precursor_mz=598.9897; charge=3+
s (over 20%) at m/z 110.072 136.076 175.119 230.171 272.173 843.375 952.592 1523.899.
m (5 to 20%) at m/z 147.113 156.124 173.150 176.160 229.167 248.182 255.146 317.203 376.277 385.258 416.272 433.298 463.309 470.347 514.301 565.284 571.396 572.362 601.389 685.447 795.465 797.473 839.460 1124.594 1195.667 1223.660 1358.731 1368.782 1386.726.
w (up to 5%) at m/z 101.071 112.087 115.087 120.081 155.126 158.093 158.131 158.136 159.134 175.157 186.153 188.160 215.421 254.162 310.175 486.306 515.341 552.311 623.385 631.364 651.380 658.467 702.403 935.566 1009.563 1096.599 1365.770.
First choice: (tmt)-YGDYDPSVHK(tmt)R (prob. 0.90)
Modified residues: a TMT 6/10/11-plex tag on the N-terminus and a TMT 6/10/11-plex tag on K10 | Intensity explained: 36% | Backbone bonds with an ion: 3 of 10 | Organism: Homo sapiens | Residues whose order the peaks leave open: Y1-D3, Y4-D5, P6-K10
Peaks accounted for: 175.119 is y1 +R, 952.592 is y6, 565.284 is b3 +(tmt)-YGD, 843.375 is b5 +YD, 158.093 is y1-17, 515.341 is y2-17, 935.566 is y6-17, 110.072 is Imm-H, 112.087 is Imm-R-17, 136.076 is Imm-Y, 230.171 is tag ion

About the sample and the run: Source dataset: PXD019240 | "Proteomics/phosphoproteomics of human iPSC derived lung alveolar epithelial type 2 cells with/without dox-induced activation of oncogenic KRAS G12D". Taxonomy: Homo sapiens. Conditions of this sample: strain: iPSC line with NKX2-1 GFP and SFTPC tdTomato reporters; material: iPSC-derived alveolar epithelial type 2 cells; genotype: doxycycline-inducible KRAS G12D in AAVS1; extract: whole proteome; tmt mix: doxycycline vs vehicle. Proteolytic enzyme: trypsin. The peptides were measured on Q Exactive HF-X. Multiply charged fragments may be listed at their singly charged m/z, since the data were charge-deconvoluted.